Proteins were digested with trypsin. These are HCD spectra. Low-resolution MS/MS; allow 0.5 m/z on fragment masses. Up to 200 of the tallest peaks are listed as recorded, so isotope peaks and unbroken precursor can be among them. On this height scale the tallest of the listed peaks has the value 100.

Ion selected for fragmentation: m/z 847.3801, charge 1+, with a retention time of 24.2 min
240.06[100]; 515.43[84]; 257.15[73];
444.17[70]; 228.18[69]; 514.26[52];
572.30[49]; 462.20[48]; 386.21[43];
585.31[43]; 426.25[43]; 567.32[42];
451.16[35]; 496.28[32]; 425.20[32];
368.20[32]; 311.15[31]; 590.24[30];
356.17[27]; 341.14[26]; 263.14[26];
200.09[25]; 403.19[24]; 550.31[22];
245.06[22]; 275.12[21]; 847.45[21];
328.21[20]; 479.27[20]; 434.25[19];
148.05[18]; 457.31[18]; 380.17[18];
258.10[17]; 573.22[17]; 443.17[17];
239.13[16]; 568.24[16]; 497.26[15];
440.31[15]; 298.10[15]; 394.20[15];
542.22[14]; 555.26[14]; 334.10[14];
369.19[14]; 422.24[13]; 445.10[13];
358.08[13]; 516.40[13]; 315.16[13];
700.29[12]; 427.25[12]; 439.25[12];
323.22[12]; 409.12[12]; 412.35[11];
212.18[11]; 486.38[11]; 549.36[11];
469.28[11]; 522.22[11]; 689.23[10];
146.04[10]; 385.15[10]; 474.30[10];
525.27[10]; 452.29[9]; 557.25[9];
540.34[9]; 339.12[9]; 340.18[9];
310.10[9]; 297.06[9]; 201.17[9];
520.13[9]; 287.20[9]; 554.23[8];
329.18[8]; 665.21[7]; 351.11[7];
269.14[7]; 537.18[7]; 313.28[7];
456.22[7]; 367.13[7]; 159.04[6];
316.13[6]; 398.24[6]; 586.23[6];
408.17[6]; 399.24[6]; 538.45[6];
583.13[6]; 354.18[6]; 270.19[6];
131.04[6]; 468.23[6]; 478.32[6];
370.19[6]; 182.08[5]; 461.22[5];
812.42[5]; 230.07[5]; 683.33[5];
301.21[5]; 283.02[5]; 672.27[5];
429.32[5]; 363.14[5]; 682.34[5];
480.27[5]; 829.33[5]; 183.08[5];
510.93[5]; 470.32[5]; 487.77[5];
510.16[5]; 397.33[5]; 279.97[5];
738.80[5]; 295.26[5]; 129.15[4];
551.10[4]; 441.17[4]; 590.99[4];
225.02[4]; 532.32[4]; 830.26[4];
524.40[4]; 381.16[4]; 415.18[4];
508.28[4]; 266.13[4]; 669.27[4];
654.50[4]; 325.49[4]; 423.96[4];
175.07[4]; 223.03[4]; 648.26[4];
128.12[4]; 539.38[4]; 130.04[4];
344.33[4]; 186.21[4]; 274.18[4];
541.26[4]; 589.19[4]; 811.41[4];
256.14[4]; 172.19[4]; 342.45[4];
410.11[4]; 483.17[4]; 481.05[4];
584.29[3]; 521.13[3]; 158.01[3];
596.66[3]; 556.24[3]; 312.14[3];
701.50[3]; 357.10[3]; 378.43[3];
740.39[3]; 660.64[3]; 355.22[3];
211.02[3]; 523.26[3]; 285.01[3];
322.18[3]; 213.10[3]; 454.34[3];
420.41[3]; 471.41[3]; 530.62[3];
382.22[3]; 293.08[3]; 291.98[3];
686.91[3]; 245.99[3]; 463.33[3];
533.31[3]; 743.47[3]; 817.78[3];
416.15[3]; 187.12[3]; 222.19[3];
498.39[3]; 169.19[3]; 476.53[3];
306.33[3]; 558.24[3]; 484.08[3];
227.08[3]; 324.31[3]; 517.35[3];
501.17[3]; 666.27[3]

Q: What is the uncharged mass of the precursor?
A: The calculation (m/z − 1.00728) × 1 returns 846.373 Da.

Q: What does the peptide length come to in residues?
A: Residue count: 8.

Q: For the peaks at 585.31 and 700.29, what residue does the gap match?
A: Between the peaks lies a gap of 114.98, matching aspartate (D), for which the residue mass is 115.03.

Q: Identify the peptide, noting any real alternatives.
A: GTVQQADE (99%)

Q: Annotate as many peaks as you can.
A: y1 = 148.05 | y2 = 263.14 | y3 = 334.10 | y4 = 462.20 | y5 = 590.24 | y6 = 689.23 | b4 = 386.21 | b5 = 514.26 | b6 = 585.31 | b7 = 700.29 | y2-H2O = 245.06 | y4-H2O = 444.17 | b3-H2O = 240.06 | b4-H2O = 368.20 | b5-H2O = 496.28 | b6-H2O = 567.32 | y4-H2O M+1 = 445.10 | y4 M+1 = 463.33 | b6-H2O M+1 = 568.24 | b6 M+1 = 586.23

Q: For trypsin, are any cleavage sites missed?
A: Zero.

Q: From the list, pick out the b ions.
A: b4, b5, b6 and b7.

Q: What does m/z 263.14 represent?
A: m/z 263.14 is assigned as y2, that is, the last 2 residues (DE), charge 1+.

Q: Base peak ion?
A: m/z 240.06 is labelled b3-H2O, which refers to the first 3 residues (GTV), charge 1+ after loss of water.